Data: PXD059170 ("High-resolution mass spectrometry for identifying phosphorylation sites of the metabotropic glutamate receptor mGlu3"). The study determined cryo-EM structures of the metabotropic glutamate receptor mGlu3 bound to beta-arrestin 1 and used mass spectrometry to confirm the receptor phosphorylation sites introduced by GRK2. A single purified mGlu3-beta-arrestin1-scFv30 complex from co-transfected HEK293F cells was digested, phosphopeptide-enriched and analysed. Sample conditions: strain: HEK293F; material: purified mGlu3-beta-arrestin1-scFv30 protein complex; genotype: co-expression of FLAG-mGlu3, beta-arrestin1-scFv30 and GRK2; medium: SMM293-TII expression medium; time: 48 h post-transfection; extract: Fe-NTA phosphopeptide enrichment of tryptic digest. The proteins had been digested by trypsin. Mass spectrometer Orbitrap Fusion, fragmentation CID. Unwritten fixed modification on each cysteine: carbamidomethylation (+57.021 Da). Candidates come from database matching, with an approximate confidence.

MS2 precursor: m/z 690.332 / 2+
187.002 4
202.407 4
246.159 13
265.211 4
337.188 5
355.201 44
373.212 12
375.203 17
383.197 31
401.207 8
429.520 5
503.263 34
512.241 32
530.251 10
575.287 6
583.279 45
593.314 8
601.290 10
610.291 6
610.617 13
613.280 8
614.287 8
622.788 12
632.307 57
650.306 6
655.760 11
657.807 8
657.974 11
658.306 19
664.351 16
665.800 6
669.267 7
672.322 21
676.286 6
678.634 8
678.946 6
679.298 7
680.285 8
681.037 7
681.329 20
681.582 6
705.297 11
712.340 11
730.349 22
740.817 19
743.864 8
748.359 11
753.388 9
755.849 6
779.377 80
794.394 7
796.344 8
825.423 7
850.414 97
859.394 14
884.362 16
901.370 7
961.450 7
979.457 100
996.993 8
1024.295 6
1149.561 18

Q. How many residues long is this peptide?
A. Peptide length = 12 residues.

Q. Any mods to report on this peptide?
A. None.

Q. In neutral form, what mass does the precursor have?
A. Computed: 1378.649 Da. Method: (m/z − 1.00728) × 2.

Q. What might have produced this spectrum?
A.
* ETGIEAFEQEAR (prob. 99%)

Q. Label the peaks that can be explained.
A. y2 (246.159), a4 (373.212), y3 (375.203), b4-H2O (383.197), b4 (401.207), y4 (503.263), b5-H2O (512.241), b5 (530.251), y10^2 (575.287), b6-H2O (583.279), b6 (601.290), y5 (632.307), precursor-H2O^2 (681.329), b7-H2O (730.349), b7 (748.359), y6 (779.377), y7 (850.414), b8-H2O (859.394), y8-H2O (961.450), y8 (979.457), y10 (1149.561)

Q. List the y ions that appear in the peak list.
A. y2, y3, y4, y5, y6, y7, y8 and y10.